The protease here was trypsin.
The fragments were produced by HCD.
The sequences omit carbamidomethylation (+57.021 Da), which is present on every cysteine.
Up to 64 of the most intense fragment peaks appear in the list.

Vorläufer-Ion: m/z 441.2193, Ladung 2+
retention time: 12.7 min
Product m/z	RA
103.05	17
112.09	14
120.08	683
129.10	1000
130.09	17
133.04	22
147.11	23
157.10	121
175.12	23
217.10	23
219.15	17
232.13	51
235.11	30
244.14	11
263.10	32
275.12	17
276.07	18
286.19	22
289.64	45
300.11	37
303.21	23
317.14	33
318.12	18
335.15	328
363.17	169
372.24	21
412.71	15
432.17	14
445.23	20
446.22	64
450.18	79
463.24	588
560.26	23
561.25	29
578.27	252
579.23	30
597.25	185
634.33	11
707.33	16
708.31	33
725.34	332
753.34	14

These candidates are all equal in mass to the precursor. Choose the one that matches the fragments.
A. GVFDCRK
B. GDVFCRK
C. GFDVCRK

(A)
Matches (b and y ions) = 9 for A, 5 for B and 5 for C.

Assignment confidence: near certain
Assigned peaks: 112.09 = imm(R-NH3), 120.08 = imm(F), 129.10 = a2+, 130.09 = y1-NH3+, 133.04 = imm(C(cam)), 147.11 = y1+, 157.10 = b2+, 235.11 = int(FD-CO), 263.10 = int(FD), 276.07 = int(DC), 286.19 = y2-NH3+, 289.64 = y4++, 303.21 = y2+, 317.14 = int(CR), 363.17 = y5++, 412.71 = y6++, 432.17 = int(DCR), 445.23 = y3-H2O+, 446.22 = y3-NH3+, 463.24 = y3+, 560.26 = y4-H2O+, 561.25 = y4-NH3+, 578.27 = y4+, 579.23 = int(FDCR), 707.33 = y5-H2O+, 708.31 = y5-NH3+, 725.34 = y5+